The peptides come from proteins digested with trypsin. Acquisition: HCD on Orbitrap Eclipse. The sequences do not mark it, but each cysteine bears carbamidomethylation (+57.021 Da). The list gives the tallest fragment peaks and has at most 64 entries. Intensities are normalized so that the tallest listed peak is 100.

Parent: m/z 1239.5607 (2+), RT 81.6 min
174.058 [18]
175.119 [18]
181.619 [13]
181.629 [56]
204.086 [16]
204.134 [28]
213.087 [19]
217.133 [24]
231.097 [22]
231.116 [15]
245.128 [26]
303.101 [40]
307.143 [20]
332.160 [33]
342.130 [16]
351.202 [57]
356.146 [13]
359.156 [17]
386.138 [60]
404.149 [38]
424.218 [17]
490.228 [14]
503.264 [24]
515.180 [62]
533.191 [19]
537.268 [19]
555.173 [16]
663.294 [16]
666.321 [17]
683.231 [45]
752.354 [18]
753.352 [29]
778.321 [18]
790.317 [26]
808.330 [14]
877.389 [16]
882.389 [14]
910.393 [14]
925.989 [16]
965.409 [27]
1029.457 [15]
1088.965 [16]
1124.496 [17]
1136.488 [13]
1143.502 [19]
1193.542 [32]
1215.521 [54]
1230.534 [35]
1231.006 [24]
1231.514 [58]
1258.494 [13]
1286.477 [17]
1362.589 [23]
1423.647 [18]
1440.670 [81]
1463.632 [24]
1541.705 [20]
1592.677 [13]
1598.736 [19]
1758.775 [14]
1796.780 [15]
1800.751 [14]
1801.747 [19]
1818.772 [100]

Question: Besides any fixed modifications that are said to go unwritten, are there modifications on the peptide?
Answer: No modification to report.

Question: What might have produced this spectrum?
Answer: VMPFSSACGTPLSNFESNQNYK - firm, 99%

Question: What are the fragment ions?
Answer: {"b2": 231.12, "y3": 424.22, "y5": 666.32, "y6": 753.35, "y7": 882.39, "y8": 1029.46, "y20^2": 1124.50, "y9": 1143.50, "y10": 1230.53, "y12-NH3": 1423.65, "y12": 1440.67, "y13": 1541.71, "y14": 1598.74, "y15": 1758.78}